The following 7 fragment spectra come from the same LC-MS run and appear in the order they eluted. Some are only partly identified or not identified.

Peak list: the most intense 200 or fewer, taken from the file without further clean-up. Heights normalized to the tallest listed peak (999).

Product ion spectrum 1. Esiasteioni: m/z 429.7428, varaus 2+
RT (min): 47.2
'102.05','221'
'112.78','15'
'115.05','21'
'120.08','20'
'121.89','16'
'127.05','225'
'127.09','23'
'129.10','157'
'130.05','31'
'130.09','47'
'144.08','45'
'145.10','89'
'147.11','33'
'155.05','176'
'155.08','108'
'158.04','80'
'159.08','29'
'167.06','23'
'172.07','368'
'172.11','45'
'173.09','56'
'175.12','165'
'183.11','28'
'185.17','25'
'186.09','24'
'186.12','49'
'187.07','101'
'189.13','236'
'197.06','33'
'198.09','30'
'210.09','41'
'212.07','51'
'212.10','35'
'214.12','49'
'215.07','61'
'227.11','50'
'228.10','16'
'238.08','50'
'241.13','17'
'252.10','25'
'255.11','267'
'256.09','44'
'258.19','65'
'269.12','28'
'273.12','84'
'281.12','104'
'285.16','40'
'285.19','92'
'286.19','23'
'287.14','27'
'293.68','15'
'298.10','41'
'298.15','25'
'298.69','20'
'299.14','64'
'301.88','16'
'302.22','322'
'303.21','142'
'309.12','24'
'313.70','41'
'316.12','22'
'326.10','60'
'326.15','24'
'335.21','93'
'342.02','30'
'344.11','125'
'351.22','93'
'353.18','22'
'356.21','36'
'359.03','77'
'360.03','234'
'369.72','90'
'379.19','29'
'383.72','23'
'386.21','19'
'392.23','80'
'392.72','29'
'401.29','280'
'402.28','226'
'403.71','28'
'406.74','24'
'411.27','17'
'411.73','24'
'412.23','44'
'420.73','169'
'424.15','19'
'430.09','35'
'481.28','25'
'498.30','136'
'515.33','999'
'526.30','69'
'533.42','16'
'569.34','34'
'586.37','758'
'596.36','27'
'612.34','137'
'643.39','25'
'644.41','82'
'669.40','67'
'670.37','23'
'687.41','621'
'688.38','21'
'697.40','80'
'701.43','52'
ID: GNTANVLR(+14.02)
Probability correct: 0.45
Could also be: GNTANVIR(+14.02) (prob. 0.45)
The sequence fits with Ile and with Leu.
Annotated peaks, taking the likeliest candidate: 515.33 = y4 | 586.37 = y5 | 687.41 = y6 | 172.07 = b2 | 302.22 = y2 | 401.29 = y3 | 255.11 = b3-H2O | 189.13 = y1 | 155.05 = b2-NH3 | 498.30 = y4-NH3 | 155.08 = int. TA-H2O | 335.21 = y6-H2O^2 | 285.19 = y2-NH3 | 145.10 = int. TA-CO | 273.12 = b3 | 392.23 = y7-H2O^2 | 669.40 = y6-H2O | 173.09 = int. TA | 186.12 = int. NV-CO | 214.12 = int. NV | 144.08 = a2 | 172.11 = y1-NH3 | 256.09 = b3-NH3 | 285.16 = int. ANV | 569.34 = y5-NH3 | 392.72 = y7-NH3^2 | 269.12 = int. NTA-H2O | 287.14 = int. NTA | 326.15 = b4-H2O | 186.09 = int. AN

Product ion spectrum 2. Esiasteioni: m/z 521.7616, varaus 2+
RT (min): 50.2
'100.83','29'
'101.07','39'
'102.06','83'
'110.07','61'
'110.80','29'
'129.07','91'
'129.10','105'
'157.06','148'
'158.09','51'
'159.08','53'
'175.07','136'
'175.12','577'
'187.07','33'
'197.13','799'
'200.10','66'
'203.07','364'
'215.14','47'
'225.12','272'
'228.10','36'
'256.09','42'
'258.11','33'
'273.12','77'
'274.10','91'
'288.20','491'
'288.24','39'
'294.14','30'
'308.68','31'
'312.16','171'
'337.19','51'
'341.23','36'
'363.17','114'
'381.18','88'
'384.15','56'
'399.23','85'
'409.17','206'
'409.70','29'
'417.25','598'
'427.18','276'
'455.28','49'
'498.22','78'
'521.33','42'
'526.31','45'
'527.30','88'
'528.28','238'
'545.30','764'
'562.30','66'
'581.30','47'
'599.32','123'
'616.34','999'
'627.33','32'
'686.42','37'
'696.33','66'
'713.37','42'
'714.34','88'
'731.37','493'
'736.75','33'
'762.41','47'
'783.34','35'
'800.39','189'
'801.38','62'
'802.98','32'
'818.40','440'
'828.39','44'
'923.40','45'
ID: (-18.01)-EISDAQEIR
Probability correct: 0.75
Annotated peaks: 616.34 = y5 | 197.13 = a2 | 545.30 = y4 | 417.25 = y3 | 175.12 = y1 | 731.37 = y6 | 288.20 = y2 | 818.40 = y7 | 203.07 = int. SD | 427.18 = b4 | 225.12 = b2 | 528.28 = y4-NH3 | 409.17 = b4-H2O | 800.39 = y7-H2O | 312.16 = b3 | 175.07 = int. SD-CO | 599.32 = y5-NH3 | 274.10 = int. SDA | 527.30 = y4-H2O | 714.34 = y6-NH3 | 399.23 = y3-H2O | 102.06 = imm E | 498.22 = b5 | 200.10 = int. AQ | 801.38 = y7-NH3 | 159.08 = int. DA-CO | 158.09 = y1-NH3 | 256.09 = int. SDA-H2O | 101.07 = imm Q | 187.07 = int. DA | 308.68 = y5^2 | 294.14 = b3-H2O | 409.70 = y7^2

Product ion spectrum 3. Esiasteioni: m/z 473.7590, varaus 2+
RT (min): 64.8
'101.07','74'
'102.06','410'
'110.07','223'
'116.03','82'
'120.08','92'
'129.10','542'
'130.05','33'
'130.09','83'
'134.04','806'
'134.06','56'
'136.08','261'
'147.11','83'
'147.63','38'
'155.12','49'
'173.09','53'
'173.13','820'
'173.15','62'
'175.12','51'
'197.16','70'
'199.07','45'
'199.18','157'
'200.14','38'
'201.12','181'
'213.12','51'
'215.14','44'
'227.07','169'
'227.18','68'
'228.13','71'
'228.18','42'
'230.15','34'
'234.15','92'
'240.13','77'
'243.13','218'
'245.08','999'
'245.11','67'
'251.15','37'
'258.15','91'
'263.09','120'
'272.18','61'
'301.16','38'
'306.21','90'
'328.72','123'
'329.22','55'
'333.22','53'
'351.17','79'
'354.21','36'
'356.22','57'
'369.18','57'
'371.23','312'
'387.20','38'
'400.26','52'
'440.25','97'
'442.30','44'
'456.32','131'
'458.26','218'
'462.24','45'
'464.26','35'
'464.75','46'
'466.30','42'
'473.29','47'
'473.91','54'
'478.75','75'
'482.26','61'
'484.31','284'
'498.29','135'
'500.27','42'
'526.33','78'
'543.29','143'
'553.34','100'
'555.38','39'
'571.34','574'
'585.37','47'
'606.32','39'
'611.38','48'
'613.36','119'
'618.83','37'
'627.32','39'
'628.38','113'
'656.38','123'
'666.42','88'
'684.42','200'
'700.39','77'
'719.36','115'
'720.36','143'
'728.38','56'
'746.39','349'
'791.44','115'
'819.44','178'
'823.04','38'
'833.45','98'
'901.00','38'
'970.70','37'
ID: TVKELIED
Probability correct: 0.99
Modified residues: none
Molecular formula: C41H71N9O16
Share of listed intensity explained: 55%
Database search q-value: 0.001
Peptide ends: one end was not made by the enzyme
Order taken from the database: T1-V2
Annotated peaks: 245.08 = y2-H2O | 173.13 = a2 | 134.04 = y1 | 571.34 = b5 | 102.06 = imm E | 746.39 = y6 | 371.23 = int. KEL | 484.31 = int. KELI | 243.13 = int. EL | 458.26 = b4 | 684.42 = b6 | 201.12 = b2 | 199.18 = int. LI-CO | 263.09 = y2 | 553.34 = b5-H2O | 440.25 = b4-H2O | 258.15 = int. KE | 666.42 = b6-H2O | 116.03 = y1-H2O | 240.13 = int. KE-H2O | 227.18 = int. LI | 356.22 = int. ELI | 728.38 = y6-H2O | 329.22 = b3 | 464.75 = precursor-H2O^2 | 215.14 = int. EL-CO | 230.15 = int. KE-CO

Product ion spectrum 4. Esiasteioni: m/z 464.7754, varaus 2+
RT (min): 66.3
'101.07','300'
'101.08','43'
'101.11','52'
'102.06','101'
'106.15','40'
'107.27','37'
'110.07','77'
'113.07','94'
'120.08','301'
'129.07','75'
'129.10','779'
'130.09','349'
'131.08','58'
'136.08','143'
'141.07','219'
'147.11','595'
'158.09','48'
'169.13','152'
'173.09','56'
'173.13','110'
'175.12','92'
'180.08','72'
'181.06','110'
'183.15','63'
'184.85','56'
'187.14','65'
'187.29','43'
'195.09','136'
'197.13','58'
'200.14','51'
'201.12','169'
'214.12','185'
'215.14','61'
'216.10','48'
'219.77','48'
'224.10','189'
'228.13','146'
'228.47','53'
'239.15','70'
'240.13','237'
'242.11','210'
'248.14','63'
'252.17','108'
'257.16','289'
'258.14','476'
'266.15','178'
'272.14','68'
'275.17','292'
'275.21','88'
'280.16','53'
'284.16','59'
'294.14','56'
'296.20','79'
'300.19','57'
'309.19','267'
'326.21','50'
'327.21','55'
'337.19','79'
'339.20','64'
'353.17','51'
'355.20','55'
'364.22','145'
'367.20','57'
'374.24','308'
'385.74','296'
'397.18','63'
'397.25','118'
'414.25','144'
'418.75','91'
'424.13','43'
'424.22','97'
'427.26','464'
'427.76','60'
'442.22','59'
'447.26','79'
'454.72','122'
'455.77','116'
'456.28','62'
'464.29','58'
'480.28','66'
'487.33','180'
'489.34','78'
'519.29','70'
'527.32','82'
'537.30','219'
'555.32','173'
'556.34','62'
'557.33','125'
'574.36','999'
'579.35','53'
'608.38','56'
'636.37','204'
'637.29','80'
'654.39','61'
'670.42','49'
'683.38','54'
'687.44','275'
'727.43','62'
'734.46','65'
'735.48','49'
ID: GT(-18.01)TLSLVQK
Probability correct: 0.55
Could also be: GTT(-18.01)LSLVQK (prob. 0.30)
The fragments leave the site open.
Annotated peaks, taking the likeliest candidate: 574.36 = y5 | 129.10 = y1-H2O | 147.11 = y1 | 258.14 = y2-NH3 | 427.26 = y8-H2O^2 | 130.09 = y1-NH3 | 374.24 = y3 | 101.07 = imm Q | 385.74 = y7-H2O^2 | 275.17 = y2 | 257.16 = y2-H2O | 687.44 = y6 | 537.30 = b6-H2O | 141.07 = b2 | 242.11 = b3 | 636.37 = b7-H2O | 224.10 = b3-H2O | 214.12 = a3 | 487.33 = y4 | 555.32 = b6 | 201.12 = int. LS | 228.13 = int. VQ | 557.33 = y5-NH3 | 455.77 = precursor-H2O^2 | 173.13 = int. LS-CO | 424.22 = b5-H2O | 113.07 = a2 | 527.32 = a6 | 337.19 = b4-H2O | 187.14 = int. TL-CO | 556.34 = y5-H2O | 654.39 = b7 | 215.14 = int. TL | 427.76 = y8-H2O^2 isotope | 442.22 = b5 | 197.13 = int. TL-H2O | 300.19 = int. SLV | 355.20 = b4 | 101.11 = imm K | 200.14 = int. VQ-CO | 670.42 = y6-NH3

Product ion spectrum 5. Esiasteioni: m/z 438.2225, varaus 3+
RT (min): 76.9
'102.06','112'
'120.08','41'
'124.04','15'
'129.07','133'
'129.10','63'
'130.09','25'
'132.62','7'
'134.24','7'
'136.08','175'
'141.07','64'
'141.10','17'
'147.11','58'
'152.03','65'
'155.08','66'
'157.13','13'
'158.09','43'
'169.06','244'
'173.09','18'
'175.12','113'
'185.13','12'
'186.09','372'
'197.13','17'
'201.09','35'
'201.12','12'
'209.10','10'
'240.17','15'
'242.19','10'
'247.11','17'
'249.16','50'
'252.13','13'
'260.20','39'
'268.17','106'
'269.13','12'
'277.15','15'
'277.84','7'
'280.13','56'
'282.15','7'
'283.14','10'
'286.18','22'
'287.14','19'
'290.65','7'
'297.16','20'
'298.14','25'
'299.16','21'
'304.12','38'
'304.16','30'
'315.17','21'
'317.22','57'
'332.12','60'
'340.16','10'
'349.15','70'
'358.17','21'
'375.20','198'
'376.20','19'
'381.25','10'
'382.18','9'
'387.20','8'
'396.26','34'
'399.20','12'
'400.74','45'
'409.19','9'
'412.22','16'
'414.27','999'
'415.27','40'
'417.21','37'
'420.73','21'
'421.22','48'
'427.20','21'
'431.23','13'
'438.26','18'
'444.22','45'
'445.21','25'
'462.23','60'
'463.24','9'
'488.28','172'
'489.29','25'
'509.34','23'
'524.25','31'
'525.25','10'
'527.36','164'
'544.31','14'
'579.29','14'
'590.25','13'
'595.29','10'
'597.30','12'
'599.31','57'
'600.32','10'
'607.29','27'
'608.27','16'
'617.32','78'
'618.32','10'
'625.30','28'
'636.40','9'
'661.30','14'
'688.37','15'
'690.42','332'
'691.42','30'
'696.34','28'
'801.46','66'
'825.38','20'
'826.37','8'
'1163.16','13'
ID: EK(+57.02)FYAELAER
Probability correct: 0.40
Could also be: (+57.02)-EKFYAELAER (prob. 0.20); E(+57.02)KFYAELAER (prob. 0.10)
The fragments leave the site open.
Annotated peaks, taking the likeliest candidate: 375.20 = y3 | 136.08 = imm Y | 488.28 = y4 | 175.12 = y1 | 102.06 = a1 | 617.32 = y5 | 462.23 = b3 | 599.31 = y5-H2O | 444.22 = b3-H2O | 158.09 = y1-NH3 | 120.08 = imm F | 417.21 = y7-H2O^2 | 304.16 = y2 | 696.34 = b5 | 625.30 = b4 | 607.29 = b4-H2O | 489.29 = y4 isotope | 298.14 = b2-NH3 | 445.21 = b3-NH3 | 315.17 = b2 | 358.17 = y3-NH3 | 297.16 = b2-H2O | 825.38 = b6 | 287.14 = y2-NH3 | 376.20 = y3 isotope | 608.27 = b4-NH3 | 688.37 = y6 | 600.32 = y5-H2O isotope | 340.16 = b5-NH3^2 | 618.32 = y5 isotope | 382.18 = int. FYA | 463.24 = b3 isotope

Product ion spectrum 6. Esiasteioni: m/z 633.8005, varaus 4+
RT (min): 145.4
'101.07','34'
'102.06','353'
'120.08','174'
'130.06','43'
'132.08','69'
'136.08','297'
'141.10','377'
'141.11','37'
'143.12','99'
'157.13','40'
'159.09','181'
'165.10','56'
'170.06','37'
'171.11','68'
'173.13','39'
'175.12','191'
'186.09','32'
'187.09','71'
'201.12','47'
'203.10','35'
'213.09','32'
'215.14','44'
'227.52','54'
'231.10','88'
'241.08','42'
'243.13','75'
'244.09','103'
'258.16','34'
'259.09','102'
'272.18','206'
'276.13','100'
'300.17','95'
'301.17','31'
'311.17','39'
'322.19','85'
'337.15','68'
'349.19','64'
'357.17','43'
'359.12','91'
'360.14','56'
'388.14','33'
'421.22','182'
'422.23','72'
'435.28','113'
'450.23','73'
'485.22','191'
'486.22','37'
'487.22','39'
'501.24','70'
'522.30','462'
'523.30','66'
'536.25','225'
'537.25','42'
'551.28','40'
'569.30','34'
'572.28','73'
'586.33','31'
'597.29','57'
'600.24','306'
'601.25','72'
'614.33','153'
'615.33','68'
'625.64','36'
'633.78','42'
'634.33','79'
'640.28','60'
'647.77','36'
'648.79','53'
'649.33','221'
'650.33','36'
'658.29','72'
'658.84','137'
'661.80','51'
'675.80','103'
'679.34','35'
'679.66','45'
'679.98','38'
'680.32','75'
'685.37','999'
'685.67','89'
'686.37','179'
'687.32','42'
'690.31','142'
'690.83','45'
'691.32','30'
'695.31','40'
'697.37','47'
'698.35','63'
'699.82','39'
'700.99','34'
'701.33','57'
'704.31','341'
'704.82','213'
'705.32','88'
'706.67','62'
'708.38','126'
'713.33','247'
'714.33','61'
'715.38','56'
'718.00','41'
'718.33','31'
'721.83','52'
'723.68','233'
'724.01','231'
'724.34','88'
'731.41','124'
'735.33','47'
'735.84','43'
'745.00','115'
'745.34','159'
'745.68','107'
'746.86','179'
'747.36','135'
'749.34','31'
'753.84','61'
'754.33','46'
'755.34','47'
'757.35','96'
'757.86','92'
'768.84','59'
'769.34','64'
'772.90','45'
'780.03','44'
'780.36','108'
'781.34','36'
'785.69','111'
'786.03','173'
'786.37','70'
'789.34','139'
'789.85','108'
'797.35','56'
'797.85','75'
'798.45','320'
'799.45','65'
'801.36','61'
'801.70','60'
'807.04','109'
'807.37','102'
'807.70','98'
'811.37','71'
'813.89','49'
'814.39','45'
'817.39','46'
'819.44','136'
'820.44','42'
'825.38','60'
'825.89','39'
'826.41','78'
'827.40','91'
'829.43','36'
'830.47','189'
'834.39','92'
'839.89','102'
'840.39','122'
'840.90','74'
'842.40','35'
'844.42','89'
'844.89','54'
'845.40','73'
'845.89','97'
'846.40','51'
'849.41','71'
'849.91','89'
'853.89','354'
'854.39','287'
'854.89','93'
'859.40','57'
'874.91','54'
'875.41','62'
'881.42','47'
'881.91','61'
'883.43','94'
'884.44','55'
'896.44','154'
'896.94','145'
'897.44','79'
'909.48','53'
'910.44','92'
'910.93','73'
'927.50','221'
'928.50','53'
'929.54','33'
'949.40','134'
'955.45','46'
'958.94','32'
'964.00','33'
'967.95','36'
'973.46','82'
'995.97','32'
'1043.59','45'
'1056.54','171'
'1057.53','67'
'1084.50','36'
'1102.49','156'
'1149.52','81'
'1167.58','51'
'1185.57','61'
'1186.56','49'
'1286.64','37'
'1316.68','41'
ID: LWDQDIAIAGTGQIEGLLDYM(+15.99)R, carrying a potassium ion in place of a proton (+37.956 Da) at an undetermined site
Probability correct: 0.90
Annotated peaks: 600.24 = y4 | 136.08 = imm Y | 713.33 = y5 | 536.25 = y4-CH4SO | 649.33 = y5-CH4SO | 272.18 = a2 | 175.12 = y1 | 485.22 = y3 | 421.22 = y3-CH4SO | 159.09 = imm W | 789.34 = y14^2 | 780.36 = y14-H2O^2 | 789.85 = y14^2 isotope | 845.89 = y15^2 | 757.35 = y14-CH4SO^2 | 300.17 = b2 | 883.43 = y7 | 849.91 = y16-CH4SO^2 isotope | 826.41 = y6 | 601.25 = y4 isotope | 658.29 = b5 | 849.41 = y16-CH4SO^2 | 714.33 = y5 isotope | 753.84 = y13^2 | 640.28 = b5-H2O | 825.38 = b7-NH3 | 884.44 = y7 isotope | 721.83 = y13-CH4SO^2 | 846.40 = y15^2 isotope | 1167.58 = b11-NH3 | 813.89 = y15-CH4SO^2 | 881.42 = y16^2 | 754.33 = b6-NH3 | 814.39 = y15-CH4SO^2 isotope | 357.17 = y5^2 | 537.25 = y4-CH4SO isotope | 695.31 = y5-H2O | 650.33 = y5-CH4SO isotope | 842.40 = b7 | 258.16 = y2-CH4SO | 101.07 = imm Q

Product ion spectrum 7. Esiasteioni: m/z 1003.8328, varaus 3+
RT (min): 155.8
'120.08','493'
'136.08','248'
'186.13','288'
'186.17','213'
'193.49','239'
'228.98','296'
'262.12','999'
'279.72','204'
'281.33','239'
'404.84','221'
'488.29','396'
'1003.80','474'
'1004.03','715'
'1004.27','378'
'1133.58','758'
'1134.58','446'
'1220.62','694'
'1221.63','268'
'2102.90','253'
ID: FNILLDDVSITYM(+15.99)TFSPE(+14.02)FTNAVE(+14.02)AK
Probability correct: 0.35
Annotated peaks: 262.12 = b2 | 1133.58 = y10 | 1220.62 = y11 | 120.08 = imm F | 1134.58 = y10 isotope | 488.29 = b4 | 136.08 = imm Y

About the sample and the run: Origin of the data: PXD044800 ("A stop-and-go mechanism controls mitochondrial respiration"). Material from Saccharomyces cerevisiae was analysed. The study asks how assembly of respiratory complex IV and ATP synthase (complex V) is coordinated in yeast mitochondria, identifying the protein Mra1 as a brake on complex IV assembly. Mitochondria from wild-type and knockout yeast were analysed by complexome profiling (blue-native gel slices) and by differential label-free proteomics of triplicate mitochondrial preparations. Sample details: material: mitochondria. Digestion protease: trypsin. The data come from Orbitrap Exploris 480.